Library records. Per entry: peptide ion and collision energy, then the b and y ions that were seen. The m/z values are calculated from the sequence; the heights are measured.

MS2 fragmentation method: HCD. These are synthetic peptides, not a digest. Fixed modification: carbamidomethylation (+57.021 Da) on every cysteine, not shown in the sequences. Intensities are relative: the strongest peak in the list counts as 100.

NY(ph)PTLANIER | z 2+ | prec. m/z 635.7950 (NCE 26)
pico 175.119 intens. 3 <y(1)>
pico 304.162 intens. 3 <y(2)>
pico 358.080 intens. 68 <b(2)>
pico 417.246 intens. 2 <y(3)>
pico 455.133 intens. 2 <b(3)>
pico 457.259 intens. 22 <y(8)²⁺>
pico 531.289 intens. 7 <y(4)>
pico 556.180 intens. 2 <b(4)>
pico 578.774 intens. 8 <y(9)²⁺>
pico 602.326 intens. 17 <y(5)>
pico 669.264 intens. 2 <b(5)>
pico 715.410 intens. 8 <y(6)>
pico 740.302 intens. 2 <b(6)>
pico 816.457 intens. 5 <y(7)>
pico 913.510 intens. 100 <y(8)>
pico 1156.540 intens. 1 <y(9)>

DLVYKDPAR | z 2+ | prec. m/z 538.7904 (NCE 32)
pico 175.119 intens. 10 <y(1)>
pico 229.118 intens. 66 <b(2)>
pico 293.669 intens. 6 <y(5)²⁺>
pico 328.187 intens. 23 <b(3)>
pico 343.209 intens. 100 <y(3)>
pico 375.201 intens. 19 <y(6)²⁺>
pico 424.735 intens. 24 <y(7)²⁺>
pico 458.236 intens. 21 <y(4)>
pico 481.277 intens. 8 <y(8)²⁺>
pico 491.250 intens. 2 <b(4)>
pico 586.331 intens. 33 <y(5)>
pico 619.345 intens. 2 <b(5)>
pico 734.372 intens. 16 <b(6)>
pico 749.394 intens. 74 <y(6)>
pico 848.462 intens. 21 <y(7)>

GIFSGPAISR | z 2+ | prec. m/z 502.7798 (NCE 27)
pico 171.113 intens. 21 <b(2)>
pico 175.119 intens. 2 <y(1)>
pico 262.151 intens. 9 <y(2)>
pico 272.166 intens. 7 <y(5)²⁺>
pico 300.677 intens. 11 <y(6)²⁺>
pico 318.181 intens. 14 <b(3)>
pico 344.193 intens. 1 <y(7)²⁺>
pico 375.235 intens. 3 <y(3)>
pico 405.213 intens. 6 <b(4)>
pico 417.727 intens. 34 <y(8)²⁺>
pico 446.272 intens. 3 <y(4)>
pico 462.235 intens. 2 <b(5)>
pico 543.325 intens. 47 <y(5)>
pico 600.346 intens. 82 <y(6)>
pico 687.378 intens. 100 <y(7)>
pico 834.447 intens. 82 <y(8)>

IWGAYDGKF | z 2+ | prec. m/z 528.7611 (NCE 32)
pico 166.086 intens. 16 <y(1)>
pico 294.181 intens. 10 <y(2)>
pico 300.171 intens. 24 <b(2)>
pico 315.150 intens. 7 <y(5)²⁺>
pico 351.203 intens. 29 <y(3)>
pico 357.192 intens. 10 <b(3)>
pico 466.230 intens. 18 <y(4)>
pico 472.219 intens. 27 <y(8)²⁺>
pico 629.293 intens. 16 <y(5)>
pico 700.330 intens. 13 <y(6)>
pico 757.352 intens. 100 <y(7)>
pico 943.431 intens. 52 <y(8)>

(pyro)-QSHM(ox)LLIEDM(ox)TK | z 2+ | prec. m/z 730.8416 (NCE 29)
pico 147.113 intens. 43 <y(1)>
pico 248.160 intens. 26 <y(2)>
pico 336.130 intens. 87 <b(3)>
pico 395.196 intens. 34 <y(3)>
pico 483.166 intens. 100 <b(4)>
pico 510.223 intens. 33 <y(4)>
pico 596.250 intens. 95 <b(5)>
pico 631.810 intens. 32 <y(10)²⁺>
pico 639.265 intens. 69 <y(5)>
pico 709.334 intens. 85 <b(6)>
pico 752.349 intens. 85 <y(6)>
pico 822.418 intens. 38 <b(7)>
pico 865.434 intens. 77 <y(7)>
pico 951.460 intens. 16 <b(8)>
pico 978.518 intens. 56 <y(8)>
pico 1066.487 intens. 22 <b(9)>
pico 1125.553 intens. 22 <y(9)>
pico 1213.523 intens. 9 <b(10)>

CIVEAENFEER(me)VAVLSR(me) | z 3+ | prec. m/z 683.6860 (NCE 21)
pico 274.122 intens. 35 <b(2)>
pico 373.190 intens. 13 <b(3)>
pico 479.296 intens. 2 <y(8)²⁺>
pico 488.319 intens. 3 <y(4)>
pico 502.233 intens. 6 <b(4)>
pico 543.817 intens. 1 <y(9)²⁺>
pico 559.356 intens. 3 <y(5)>
pico 573.270 intens. 4 <b(5)>
pico 617.351 intens. 2 <y(10)²⁺>
pico 674.373 intens. 9 <y(11)²⁺>
pico 696.317 intens. 2 <b(11)²⁺>
pico 702.313 intens. 2 <b(6)>
pico 738.894 intens. 15 <y(12)²⁺>
pico 745.851 intens. 3 <b(12)²⁺>
pico 774.412 intens. 26 <y(13)²⁺>
pico 781.369 intens. 2 <b(13)²⁺>
pico 830.904 intens. 2 <b(14)²⁺>
pico 838.934 intens. 48 <y(14)²⁺>
pico 888.468 intens. 100 <y(15)²⁺>
pico 945.010 intens. 2 <y(16)²⁺>